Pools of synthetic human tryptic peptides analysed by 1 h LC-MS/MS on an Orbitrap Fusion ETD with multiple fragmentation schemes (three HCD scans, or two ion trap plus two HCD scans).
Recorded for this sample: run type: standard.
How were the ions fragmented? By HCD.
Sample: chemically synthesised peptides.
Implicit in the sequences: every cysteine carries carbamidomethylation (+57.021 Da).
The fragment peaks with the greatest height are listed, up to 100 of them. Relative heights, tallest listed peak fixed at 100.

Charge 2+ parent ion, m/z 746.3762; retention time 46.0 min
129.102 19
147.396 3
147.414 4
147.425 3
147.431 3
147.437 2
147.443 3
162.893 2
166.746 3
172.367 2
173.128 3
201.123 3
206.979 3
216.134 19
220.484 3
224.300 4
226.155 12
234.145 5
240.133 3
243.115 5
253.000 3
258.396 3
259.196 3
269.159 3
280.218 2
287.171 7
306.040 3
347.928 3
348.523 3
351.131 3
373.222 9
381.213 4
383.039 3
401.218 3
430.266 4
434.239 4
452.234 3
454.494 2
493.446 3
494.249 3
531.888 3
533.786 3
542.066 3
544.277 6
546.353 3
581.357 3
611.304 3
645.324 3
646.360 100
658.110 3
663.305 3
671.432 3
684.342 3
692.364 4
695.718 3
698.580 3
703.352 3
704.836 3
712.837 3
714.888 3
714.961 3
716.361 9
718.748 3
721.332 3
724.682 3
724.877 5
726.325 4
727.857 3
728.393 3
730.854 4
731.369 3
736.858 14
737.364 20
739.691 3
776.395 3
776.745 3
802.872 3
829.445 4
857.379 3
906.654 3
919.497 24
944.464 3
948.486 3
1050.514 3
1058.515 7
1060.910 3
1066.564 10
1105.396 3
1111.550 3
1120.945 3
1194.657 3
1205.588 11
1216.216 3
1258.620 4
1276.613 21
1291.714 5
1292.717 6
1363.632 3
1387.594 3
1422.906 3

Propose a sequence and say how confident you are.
{"SKAFNDIATYFSK": "secure"}

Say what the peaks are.
y(2) at 234.145, y(3) at 381.213, y(4) at 544.277, y(5) at 645.324, y(6) at 716.361, y(7) at 829.445, y(8) at 944.464, y(9) at 1058.515, y(10) at 1205.588, y(11) at 1276.613, b(2) at 216.134, b(3) at 287.171, b(4) at 434.239, b(6) at 663.305, b(7) at 776.395, b(9) at 948.486, b(10) at 1111.550, b(11) at 1258.620, y(1)-H2O at 129.102, b(3)-H2O at 269.159, precursor-H2O^2 at 737.364

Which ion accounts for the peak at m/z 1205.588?
At m/z 1205.588: y(10), corresponding to the last 10 residues (FNDIATYFSK), charge 1+.